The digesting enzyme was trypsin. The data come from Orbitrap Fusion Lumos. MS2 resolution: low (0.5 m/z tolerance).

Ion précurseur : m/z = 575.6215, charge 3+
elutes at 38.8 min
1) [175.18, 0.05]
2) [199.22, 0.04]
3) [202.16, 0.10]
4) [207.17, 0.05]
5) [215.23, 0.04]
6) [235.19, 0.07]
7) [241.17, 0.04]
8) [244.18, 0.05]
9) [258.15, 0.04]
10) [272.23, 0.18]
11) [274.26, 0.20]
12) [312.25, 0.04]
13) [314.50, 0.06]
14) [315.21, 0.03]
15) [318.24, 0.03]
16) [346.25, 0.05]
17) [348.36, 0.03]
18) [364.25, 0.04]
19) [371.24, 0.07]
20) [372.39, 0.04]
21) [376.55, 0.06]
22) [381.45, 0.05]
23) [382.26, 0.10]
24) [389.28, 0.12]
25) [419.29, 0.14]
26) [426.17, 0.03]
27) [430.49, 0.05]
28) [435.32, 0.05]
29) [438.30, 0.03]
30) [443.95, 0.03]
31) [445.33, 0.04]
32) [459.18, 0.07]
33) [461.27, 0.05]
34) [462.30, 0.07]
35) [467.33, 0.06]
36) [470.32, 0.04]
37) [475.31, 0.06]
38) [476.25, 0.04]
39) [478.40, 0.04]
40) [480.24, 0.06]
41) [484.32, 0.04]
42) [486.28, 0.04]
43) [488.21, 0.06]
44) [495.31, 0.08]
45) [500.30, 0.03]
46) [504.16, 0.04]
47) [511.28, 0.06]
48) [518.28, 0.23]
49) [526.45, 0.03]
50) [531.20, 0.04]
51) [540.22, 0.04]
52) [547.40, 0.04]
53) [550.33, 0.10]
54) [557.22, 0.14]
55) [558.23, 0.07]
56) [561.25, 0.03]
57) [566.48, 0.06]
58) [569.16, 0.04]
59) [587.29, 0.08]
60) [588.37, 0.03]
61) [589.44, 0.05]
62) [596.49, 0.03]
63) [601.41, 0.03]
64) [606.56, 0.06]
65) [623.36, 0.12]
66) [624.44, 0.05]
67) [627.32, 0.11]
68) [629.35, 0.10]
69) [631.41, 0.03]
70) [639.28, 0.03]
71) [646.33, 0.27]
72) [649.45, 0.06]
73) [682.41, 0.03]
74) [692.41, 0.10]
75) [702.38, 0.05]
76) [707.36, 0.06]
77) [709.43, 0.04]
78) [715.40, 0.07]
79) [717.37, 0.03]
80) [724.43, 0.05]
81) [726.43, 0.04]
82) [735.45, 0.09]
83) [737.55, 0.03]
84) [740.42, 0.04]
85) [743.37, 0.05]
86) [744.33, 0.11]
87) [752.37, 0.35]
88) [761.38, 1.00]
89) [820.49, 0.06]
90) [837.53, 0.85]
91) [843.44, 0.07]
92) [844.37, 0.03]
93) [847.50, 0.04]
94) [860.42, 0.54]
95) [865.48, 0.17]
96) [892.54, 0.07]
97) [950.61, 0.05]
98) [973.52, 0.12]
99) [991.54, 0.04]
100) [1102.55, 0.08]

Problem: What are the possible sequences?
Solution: YAFLQELVDQEDVR
Match confidence: firm, 99%
Could also be: none found

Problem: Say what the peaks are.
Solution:
y1 +R	175.18
y2 +V	274.26
y3 +D	389.28
y4 +E	518.28
y5 +Q	646.33
y6 +D	761.38
y7 +V	860.42
y8 +L	973.52
y9 +E	1102.55
b2 +YA	235.19
b3 +F	382.26
b4 +L	495.31
b5 +Q	623.36
b6 +E	752.37
b7 +L	865.48
y3-H2O	371.24
y4-H2O	500.30
y5-NH3	629.35
y6-H2O	743.37
y6-NH3	744.33
b6-NH3	735.45
a2	207.17
a7	837.53
b5 isotope	624.44

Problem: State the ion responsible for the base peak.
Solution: Ion: y6. m/z: 761.38. Corresponds to the last 6 residues (DQEDVR), charge 1+.

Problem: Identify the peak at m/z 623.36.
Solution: The annotation at m/z 623.36 is b5, which stands for the first 5 residues (YAFLQ), charge 1+.